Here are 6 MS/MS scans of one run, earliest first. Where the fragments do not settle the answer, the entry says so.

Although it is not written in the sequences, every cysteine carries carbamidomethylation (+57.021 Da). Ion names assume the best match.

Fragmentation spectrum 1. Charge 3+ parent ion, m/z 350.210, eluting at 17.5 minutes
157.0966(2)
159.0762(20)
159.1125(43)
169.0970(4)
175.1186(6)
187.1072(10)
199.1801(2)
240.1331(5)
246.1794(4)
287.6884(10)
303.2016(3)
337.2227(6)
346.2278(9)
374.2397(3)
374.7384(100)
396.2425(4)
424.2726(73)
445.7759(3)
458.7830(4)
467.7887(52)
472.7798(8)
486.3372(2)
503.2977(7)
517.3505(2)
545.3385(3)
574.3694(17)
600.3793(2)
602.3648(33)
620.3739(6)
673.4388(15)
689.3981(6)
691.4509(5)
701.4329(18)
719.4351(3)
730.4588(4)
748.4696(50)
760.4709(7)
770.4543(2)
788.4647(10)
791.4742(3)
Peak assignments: y1+ +R (175.12) | y5+ (602.36) | y6+ +V (701.43) | y7+ +S (788.46) | y7-H2O+ (770.45)
Sequences that fit:
#1 FLSVIGEKR [0.60]

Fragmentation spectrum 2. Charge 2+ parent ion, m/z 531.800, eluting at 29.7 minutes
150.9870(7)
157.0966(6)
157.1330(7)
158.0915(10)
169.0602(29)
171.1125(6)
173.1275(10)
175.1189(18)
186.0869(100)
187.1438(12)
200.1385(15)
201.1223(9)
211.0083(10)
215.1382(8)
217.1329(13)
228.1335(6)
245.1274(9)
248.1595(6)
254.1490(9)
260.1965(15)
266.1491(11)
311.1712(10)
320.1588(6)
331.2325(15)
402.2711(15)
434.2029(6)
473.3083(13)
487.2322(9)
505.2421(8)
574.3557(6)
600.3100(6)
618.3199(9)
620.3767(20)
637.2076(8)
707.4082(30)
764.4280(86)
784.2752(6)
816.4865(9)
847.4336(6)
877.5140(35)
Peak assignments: y2+ +LK (260.20) | y3+ +A (331.23) | y4+ +A (402.27) | y5+ +A (473.31) | y6+ +F (620.38) | y7+ +S (707.41) | y8+ +G (764.43) | y9+ +L (877.51) | b2+ +AN (186.09) | b2-NH3+ (169.06) | a2+ (158.09) | int(LG) (171.11) | int(NL-CO) (200.14) | int(NL) (228.13)
Sequences that fit:
#1 ANLGSFAAALK [0.99]
Modifications: none
Cleavages seen: 8 of 10

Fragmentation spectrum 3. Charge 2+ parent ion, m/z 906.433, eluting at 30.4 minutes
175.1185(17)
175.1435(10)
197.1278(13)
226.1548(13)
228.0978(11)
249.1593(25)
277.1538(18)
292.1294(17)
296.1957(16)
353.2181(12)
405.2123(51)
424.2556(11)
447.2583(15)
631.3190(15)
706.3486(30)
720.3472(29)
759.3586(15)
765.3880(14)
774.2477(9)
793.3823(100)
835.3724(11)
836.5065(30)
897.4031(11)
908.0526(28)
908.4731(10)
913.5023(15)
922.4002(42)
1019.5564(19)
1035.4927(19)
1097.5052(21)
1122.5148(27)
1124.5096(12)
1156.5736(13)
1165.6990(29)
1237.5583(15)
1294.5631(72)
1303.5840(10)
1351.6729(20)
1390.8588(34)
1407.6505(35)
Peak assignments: y1+ +R (175.12) | y6+ (720.35) | y7+ +D (835.37) | y8+ +S (922.40) | y9+ +I (1035.49) | y10+ +S (1122.51) | y11+ +D (1237.56) | y12+ +G (1294.56) | y13+ +L (1407.65) | b2+ +IY (277.15) | b3+ +Q (405.21) | b7-H2O+ (759.36) | a2+ (249.16) | int(YQ) (292.13)
Sequences that fit:
#1 IYQLGDSISDTGNCIR [0.99]
Modifications: only the fixed ones
Cleavages seen: 10 of 15

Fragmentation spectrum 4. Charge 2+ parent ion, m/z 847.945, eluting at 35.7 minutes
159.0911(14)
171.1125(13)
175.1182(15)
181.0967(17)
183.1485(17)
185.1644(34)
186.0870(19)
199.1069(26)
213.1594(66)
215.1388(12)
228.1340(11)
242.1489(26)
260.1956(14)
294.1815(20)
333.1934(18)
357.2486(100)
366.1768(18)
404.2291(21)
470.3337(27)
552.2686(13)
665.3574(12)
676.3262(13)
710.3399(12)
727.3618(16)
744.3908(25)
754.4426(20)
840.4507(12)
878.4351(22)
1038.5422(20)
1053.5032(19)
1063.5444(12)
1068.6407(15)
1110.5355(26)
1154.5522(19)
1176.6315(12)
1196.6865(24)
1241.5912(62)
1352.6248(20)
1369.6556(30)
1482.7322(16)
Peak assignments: y2+ +FK (294.18) | y4+ +EE (552.27) | y5+ +L (665.36) | y9+ (1053.50) | y10+ +T (1154.55) | y11+ +S (1241.59) | y12+ +Q (1369.66) | y13+ +I (1482.73) | b2+ +VL (213.16) | y12-NH3+ (1352.62) | y12-H2O++ (676.33) | a2+ (185.16)
Sequences that fit:
#1 VLIQSTDSSVLEEFK [0.99]
Modifications: none
Cleavages seen: 8 of 14

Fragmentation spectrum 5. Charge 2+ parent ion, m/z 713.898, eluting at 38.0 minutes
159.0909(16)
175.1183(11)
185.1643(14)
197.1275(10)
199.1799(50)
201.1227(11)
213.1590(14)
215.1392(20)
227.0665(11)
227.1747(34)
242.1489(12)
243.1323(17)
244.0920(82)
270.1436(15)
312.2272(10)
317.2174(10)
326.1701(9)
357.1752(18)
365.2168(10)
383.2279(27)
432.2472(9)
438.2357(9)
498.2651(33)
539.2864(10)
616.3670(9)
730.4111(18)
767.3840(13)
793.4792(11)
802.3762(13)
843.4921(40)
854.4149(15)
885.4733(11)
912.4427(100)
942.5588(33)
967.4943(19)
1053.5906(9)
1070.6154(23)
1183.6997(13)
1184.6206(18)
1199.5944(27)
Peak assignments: y3+ +VAK (317.22) | y4+ +D (432.25) | y6+ +AL (616.37) | y7+ +N (730.41) | y8+ +L (843.49) | y9+ +V (942.56) | y10+ +Q (1070.62) | y11+ +L (1183.70) | b2+ +DQ (244.09) | b3+ +L (357.18) | y2-NH3+ (201.12) | y10-NH3+ (1053.59) | b2-NH3+ (227.07)
Sequences that fit:
#1 DQLQVLNALDVAK [0.99]
Modifications: none
Cleavages seen: 8 of 12

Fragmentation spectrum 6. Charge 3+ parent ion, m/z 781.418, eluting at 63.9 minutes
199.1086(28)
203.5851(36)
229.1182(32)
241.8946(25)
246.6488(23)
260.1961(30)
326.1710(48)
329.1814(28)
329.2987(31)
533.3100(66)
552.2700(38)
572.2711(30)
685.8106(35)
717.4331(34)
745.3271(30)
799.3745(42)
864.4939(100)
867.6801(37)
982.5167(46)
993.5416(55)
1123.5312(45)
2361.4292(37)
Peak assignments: y2+ +LK (260.20) | y4+ +CL (533.31) | y6+ +AI (717.43) | y7+ +F (864.49) | y8+ +E (993.54) | b5+ (572.27) | b10+ (1123.53) | a3+ (329.18) | int(TP) (199.11) | int(LD) (229.12) | int(PLD) (326.17)
Sequences that fit:
#1 LNENTPEPLDLLEFAICLLK [0.90]
Modifications: only the fixed ones
Cleavages seen: 7 of 19

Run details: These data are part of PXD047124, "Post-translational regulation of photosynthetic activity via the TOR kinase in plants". Taxonomy: Nicotiana benthamiana. The sample: material: leaf; treatment: biotin labelling; time: 2 h; extract: streptavidin enrichment of biotinylated proteins. Digestion: trypsin. Fragmentation by HCD; spectra measured on Q Exactive.